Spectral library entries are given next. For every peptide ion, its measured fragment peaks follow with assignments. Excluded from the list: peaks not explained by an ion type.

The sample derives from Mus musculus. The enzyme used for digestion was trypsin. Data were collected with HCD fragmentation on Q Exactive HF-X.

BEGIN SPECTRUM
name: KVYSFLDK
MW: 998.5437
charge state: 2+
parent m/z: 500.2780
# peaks
• Masse 72.081 Int. 401 imm V
• Masse 84.081 Int. 695 imm K-NH3
• Masse 86.097 Int. 711 imm L/I
• Masse 129.102 Int. 999 y_1-H2O
• Masse 136.076 Int. 359 imm Y
• Masse 147.113 Int. 327 y_1
• Masse 262.138 Int. 108 y_2
• Masse 375.224 Int. 62 y_3
• Masse 491.765 Int. 35 precursor-NH3^2
• Masse 492.269 Int. 38 precursor-NH3^2 isotope
• Masse 609.326 Int. 77 y_5
• Masse 772.389 Int. 183 y_6
• Masse 871.455 Int. 94 y_7
END SPECTRUM
Match confidence: 99%